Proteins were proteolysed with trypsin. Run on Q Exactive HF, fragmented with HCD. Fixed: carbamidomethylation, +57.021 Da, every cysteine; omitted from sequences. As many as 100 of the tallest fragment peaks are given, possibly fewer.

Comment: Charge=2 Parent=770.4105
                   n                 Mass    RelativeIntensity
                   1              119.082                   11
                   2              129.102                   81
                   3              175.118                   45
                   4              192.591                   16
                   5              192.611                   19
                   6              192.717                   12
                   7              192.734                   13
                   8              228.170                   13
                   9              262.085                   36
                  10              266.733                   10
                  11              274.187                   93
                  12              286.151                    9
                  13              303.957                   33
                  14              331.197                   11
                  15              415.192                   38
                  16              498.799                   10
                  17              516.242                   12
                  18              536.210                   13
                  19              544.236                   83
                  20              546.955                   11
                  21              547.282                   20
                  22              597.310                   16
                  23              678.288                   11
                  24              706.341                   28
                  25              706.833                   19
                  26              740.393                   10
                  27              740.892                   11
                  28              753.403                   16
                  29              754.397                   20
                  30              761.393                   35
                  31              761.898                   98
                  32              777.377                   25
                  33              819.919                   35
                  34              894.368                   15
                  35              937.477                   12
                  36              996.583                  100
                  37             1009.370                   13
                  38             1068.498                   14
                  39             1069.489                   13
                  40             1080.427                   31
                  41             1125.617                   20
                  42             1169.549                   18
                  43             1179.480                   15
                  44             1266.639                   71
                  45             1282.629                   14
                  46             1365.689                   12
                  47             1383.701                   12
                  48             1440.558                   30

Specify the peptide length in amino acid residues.
13 residues.

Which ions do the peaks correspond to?
| m/z | ion |
|---|---|
| 175.118 | y1 |
| 228.170 | KV internal |
| 274.187 | y2 |
| 286.151 | b2 |
| 415.192 | b3 |
| 498.799 | y9 2+ |
| 516.242 | a4 |
| 544.236 | b4 |
| 761.393 | precursor-H2O 2+ |
| 761.898 | precursor-NH3 2+ |
| 937.477 | b8 |
| 996.583 | y9 |
| 1125.617 | y10 |
| 1266.639 | b11 |
| 1365.689 | b12 |
| 1383.701 | y12 |

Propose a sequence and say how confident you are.
REEEPPAKVTEVR (confidence 99%)

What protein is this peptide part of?
Titin (Ttn, A2ASS6), residues 10557 to 10569.

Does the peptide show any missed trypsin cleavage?
No cut occurred after R1 and K8, so the count is 2.

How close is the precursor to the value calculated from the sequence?
A theoretical m/z of 770.4099 puts the error at +0.8 ppm.

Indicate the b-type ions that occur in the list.
b2, b3, b4, b8, b11 and b12.